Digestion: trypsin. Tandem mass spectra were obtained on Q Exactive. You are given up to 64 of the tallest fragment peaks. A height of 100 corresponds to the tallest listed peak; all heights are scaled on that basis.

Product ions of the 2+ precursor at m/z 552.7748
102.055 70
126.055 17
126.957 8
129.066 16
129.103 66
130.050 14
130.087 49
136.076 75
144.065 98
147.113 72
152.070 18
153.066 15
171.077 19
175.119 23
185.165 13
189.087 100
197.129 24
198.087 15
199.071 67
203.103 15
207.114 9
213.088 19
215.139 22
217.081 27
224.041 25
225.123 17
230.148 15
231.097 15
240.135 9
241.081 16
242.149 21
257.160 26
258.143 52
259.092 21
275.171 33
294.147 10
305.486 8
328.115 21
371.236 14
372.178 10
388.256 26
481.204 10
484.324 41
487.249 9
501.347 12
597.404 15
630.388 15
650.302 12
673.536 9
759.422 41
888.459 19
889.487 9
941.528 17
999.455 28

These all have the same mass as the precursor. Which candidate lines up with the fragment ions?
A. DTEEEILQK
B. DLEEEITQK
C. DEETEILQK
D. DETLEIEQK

Chosen: A (DTEEEILQK). Matched b and y ion counts: 8 for A, 2 for B, 5 for C and 3 for D.

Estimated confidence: almost certain
Peak labels: 102.055 [immonium E], 129.103 [y1-H2O], 130.087 [y1-NH3], 147.113 [y1], 189.087 [a2], 199.071 [b2-H2O], 217.081 [b2], 257.160 [y2-H2O], 258.143 [y2-NH3], 275.171 [y2], 328.115 [b3-H2O], 371.236 [y3-NH3], 372.178 [internal-EEI], 388.256 [y3], 501.347 [y4], 630.388 [y5], 759.422 [y6], 888.459 [y7]